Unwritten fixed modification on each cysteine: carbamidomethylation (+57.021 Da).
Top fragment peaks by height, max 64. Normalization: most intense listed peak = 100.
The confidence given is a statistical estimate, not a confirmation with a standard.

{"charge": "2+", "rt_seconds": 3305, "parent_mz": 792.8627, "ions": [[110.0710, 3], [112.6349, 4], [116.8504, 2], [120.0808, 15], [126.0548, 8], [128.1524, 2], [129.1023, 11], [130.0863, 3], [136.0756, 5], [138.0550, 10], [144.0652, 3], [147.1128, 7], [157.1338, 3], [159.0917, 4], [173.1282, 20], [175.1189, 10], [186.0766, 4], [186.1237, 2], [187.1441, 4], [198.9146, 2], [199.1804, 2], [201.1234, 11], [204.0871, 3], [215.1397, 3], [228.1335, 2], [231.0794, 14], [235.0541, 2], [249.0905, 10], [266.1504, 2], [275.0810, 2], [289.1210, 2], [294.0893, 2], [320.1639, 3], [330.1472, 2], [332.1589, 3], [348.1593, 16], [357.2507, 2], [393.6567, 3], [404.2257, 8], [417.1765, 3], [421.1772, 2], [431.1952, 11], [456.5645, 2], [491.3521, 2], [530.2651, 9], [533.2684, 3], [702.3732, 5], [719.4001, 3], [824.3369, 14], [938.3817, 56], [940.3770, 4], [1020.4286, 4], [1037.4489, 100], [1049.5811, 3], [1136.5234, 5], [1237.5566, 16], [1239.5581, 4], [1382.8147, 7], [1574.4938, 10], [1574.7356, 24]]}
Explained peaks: 175.1189 -> y1 +R; 404.2257 -> y4 +SAA; 533.2684 -> y5 +E; 824.3369 -> y7 +CM; 938.3817 -> y8 +N; 1037.4489 -> y9 +V; 1136.5234 -> y10 +V; 1237.5566 -> y11 +T; 201.1234 -> b2 +SI; 348.1593 -> b3 +M(+15.99); 1020.4286 -> y9-NH3; 330.1472 -> b3-H2O; 431.1952 -> b4-H2O; 530.2651 -> b5-H2O; 173.1282 -> a2; 320.1639 -> a3; 231.0794 -> internal M(+15.99)T-H2O; 249.0905 -> internal M(+15.99)T; 275.0810 -> internal NC
Best candidate: SIM(+15.99)TVVNCMESAAR (confidence 99%)
Chemical formula: C62H109N19O23S3 | Matched intensity: 63% | Source protein: Vacuolar assembly/sorting protein D1D2-like protein (Q15EU1) | Protein's organism: Schistosoma mansoni | Residues the ladder does not order: S1-I2, C8-M9, S11-A13

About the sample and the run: Sample: Schistosoma mansoni. Recorded for this sample: material: esophageal fragment; time: adult, 45 days after mouse infection. Digest: trypsin.